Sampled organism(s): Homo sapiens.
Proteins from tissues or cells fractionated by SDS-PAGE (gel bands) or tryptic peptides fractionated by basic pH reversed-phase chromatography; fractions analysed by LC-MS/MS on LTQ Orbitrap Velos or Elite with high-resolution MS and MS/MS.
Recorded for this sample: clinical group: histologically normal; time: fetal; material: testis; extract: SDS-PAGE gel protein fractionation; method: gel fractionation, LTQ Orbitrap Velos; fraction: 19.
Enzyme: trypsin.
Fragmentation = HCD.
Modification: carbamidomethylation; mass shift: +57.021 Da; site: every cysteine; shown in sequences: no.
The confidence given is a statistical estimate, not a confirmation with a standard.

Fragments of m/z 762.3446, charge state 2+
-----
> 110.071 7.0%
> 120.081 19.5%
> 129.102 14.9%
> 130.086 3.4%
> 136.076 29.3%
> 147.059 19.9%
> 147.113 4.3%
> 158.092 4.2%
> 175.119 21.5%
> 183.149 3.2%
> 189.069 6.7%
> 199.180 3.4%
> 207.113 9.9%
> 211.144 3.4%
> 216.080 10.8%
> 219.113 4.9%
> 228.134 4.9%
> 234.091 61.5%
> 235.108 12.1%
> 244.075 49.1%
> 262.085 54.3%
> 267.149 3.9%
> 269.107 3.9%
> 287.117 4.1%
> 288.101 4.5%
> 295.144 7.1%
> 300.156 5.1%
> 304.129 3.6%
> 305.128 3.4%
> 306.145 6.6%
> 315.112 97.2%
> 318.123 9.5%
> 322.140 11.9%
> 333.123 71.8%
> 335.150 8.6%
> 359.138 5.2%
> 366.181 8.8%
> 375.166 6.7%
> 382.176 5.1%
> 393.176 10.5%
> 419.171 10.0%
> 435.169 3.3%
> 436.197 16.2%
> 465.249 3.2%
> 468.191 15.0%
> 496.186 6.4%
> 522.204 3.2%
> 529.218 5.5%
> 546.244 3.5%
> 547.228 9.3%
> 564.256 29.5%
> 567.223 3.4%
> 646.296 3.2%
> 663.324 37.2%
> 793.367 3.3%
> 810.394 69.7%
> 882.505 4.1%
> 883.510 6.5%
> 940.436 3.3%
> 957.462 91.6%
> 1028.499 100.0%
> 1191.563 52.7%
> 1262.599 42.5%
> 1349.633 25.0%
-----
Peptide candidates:
- (carb)-MSAYAFFVQTCR (99%)
Calculated mass: 1522.6697 Da
Precursor error: +3.2 ppm
Intensity explained: 91%
Bond coverage: 11 of 11
Protein: High mobility group protein B3 (HMGB3, O15347)
Organism: Homo sapiens
Order not fixed by the main ion series: none
Assignments:
175.119  y1
335.150  y2
436.197  y3
564.256  y4
663.324  y5
810.394  y6
957.462  y7
1028.499  y8
1191.563  y9
1262.599  y10
1349.633  y11
262.085  b2
333.123  b3
496.186  b4
567.223  b5
158.092  y1-NH3
318.123  y2-NH3
419.171  y3-NH3
546.244  y4-H2O
547.228  y4-NH3
646.296  y5-NH3
793.367  y6-NH3
940.436  y7-NH3
244.075  b2-H2O
315.112  b3-H2O
147.059  a1
234.091  a2
305.128  a3
468.191  a4
207.113  AY-CO internal
219.113  AF internal
228.134  VQ internal
235.108  AY internal
267.149  FF-CO internal
295.144  FF internal
304.129  SAY-H2O internal
306.145  AYA internal
322.140  SAY internal
366.181  AFF internal
382.176  YAF internal
393.176  SAYA internal
465.249  AFFV internal
120.081  imm F
136.076  imm Y